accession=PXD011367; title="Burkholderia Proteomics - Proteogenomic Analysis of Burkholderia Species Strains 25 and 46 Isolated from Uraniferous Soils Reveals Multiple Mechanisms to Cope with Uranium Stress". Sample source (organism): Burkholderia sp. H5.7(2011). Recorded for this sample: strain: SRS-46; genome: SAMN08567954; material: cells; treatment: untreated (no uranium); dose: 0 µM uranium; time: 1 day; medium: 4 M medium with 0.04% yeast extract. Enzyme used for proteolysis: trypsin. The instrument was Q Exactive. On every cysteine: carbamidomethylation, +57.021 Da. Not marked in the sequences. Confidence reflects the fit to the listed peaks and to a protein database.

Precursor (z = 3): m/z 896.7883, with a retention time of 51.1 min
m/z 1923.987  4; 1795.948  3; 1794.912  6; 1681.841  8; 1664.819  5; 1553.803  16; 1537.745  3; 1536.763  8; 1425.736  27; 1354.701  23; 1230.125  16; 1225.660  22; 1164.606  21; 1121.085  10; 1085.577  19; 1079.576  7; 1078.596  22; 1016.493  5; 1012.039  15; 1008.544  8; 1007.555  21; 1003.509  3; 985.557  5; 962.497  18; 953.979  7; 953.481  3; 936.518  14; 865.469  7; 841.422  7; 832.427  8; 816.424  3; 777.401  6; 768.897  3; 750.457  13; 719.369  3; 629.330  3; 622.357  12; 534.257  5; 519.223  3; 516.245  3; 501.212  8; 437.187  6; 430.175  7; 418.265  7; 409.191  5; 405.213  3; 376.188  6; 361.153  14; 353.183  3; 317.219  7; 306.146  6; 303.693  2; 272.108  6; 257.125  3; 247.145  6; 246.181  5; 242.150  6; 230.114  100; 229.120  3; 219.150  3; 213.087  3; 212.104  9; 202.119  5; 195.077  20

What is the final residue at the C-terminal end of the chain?
Lysine, i.e. K.

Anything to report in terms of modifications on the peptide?
Nope.

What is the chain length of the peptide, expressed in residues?
Its length is 25 residues.

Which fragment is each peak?
ion	m/z
y2 +VK	246.18
y3 +A	317.22
y4 +T	418.27
y6 +GF	622.36
y7 +K	750.46
y8 +D	865.47
y9 +A	936.52
y10 +A	1007.56
y11 +A	1078.60
y12 +F	1225.66
y13 +E	1354.70
y14 +A	1425.74
y15 +Q	1553.80
y15++	777.40
y16 +Q	1681.84
y16++	841.42
y17 +L	1794.91
y18 +E	1923.99
y18++	962.50
y19++ +V	1012.04
y20++ +F	1085.58
y21++ +A	1121.09
y22++ +S	1164.61
y23++ +M	1230.13
b2 +TQ	230.11
b3 +M	361.15
b5 +SA	519.22
y15-NH3	1536.76
y15-NH3++	768.90
y16-NH3	1664.82
y16-H2O++	832.43
y18-H2O++	953.48
y18-NH3++	953.98
y19-NH3++	1003.51
b2-H2O	212.10
b2-NH3	213.09
b4-H2O	430.18
b5-H2O	501.21
a2	202.12
internal FV-CO	219.15
internal VE	229.12
internal LQ	242.15
internal FV	247.15
internal QQ	257.13
internal SAF	306.15
internal FVE	376.19
internal SAFV	405.21
internal MSAF	437.19

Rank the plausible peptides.
* TQMSAFVELQQAEFAAADKGFTAVK [confident]

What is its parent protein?
Isocitrate lyase (C5615_09045, A0A2S8IXY7, Burkholderia cepacia), residues 369 to 393; it is shared, with other genes numbering 10.

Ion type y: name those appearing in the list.
y2, y3, y4, y6, y7, y8, y9, y10, y11, y12, y13, y14, y15, y16, y17, y18, y19, y20, y21, y22 and y23.

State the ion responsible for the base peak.
m/z 230.114 is labelled b2, which refers to the first 2 residues (TQ), charge 1+.